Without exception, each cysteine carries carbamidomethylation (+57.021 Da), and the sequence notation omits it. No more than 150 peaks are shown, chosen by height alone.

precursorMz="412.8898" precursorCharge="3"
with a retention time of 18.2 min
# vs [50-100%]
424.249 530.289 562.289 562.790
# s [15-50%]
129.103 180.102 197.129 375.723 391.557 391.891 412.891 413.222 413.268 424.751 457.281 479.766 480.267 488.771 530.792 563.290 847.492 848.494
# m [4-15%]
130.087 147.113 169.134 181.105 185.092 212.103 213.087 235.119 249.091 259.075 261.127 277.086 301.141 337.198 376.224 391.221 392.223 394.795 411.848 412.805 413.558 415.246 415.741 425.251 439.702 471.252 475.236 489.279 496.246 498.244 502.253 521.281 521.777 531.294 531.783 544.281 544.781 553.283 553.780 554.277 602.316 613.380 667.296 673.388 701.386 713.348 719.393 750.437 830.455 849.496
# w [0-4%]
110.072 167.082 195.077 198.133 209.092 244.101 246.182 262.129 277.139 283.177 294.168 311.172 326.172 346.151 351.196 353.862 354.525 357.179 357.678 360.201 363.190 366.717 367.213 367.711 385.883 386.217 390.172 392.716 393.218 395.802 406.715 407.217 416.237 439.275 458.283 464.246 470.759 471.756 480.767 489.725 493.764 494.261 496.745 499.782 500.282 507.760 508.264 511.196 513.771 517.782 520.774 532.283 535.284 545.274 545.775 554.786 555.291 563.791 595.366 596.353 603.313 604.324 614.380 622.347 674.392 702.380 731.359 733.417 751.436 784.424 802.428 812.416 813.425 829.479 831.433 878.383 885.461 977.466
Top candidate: IM(+15.99)EPHRPNVK (confidence 99%)
Elemental formula: C53H89N17O15S | Error: +2.5 ppm | Bond coverage: 8 of 9 | Observed mass: 1235.648 Da
Annotation: 110.072 (immonium H); 129.103 (y1-18); 130.087 (y1-17); 147.113 (y1); 197.129 (b2-64); 198.133 (b2-64 isotope); 212.103 (internal PN); 235.119 (internal PH); 246.182 (y2); 249.091 (internal M(+15.99)E-28); 259.075 (internal M(+15.99)E-18); 261.127 (b2); 262.129 (b2 isotope); 277.086 (internal M(+15.99)E); 294.168 (internal HR); 311.172 (internal PNV); 326.172 (b3-64); 367.213 (y6-17^2+); 367.711 (y6-17^2+ isotope); 375.723 (y6^2+); 376.224 (y6^2+ isotope); 390.172 (b3); 391.221 (internal PHR); 391.557 (parent-64^3+); 391.891 (parent-64^3+ isotope); 392.223 (parent-64^3+ 2nd isotope); 412.891 (parent^3+); 413.222 (parent^3+ isotope); 413.558 (parent^3+ 2nd isotope); 415.741 (y7-17^2+); 424.249 (y7^2+); 424.751 (y7^2+ isotope); 425.251 (y7^2+ 2nd isotope); 457.281 (y4); 458.283 (y4 isotope); 479.766 (y8-18^2+); 480.267 (y8-18^2+ isotope); 480.767 (y8-18^2+ 2nd isotope); 488.771 (y8^2+); 496.246 (b8^2+); 496.745 (b8^2+ isotope); 511.196 (internal M(+15.99)EPH); 530.289 (y9-64^2+); 530.792 (y9-64^2+ isotope); 531.294 (y9-64^2+ 2nd isotope); 553.283 (y9-18^2+); 553.780 (y9-18^2+ isotope); 554.277 (y9-18^2+ 2nd isotope); 562.289 (y9^2+); 562.790 (y9^2+ isotope); 563.290 (y9^2+ 2nd isotope); 563.791 (y9^2+ 3rd isotope); 596.353 (y5-17); 602.316 (internal PHRPN); 613.380 (y5); 614.380 (y5 isotope); 701.386 (internal PHRPNV); 733.417 (y6-17); 750.437 (y6); 751.436 (y6 isotope); 847.492 (y7); 848.494 (y7 isotope); 849.496 (y7 2nd isotope)

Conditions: The sample was obtained from Homo sapiens. The method of fragmentation was HCD.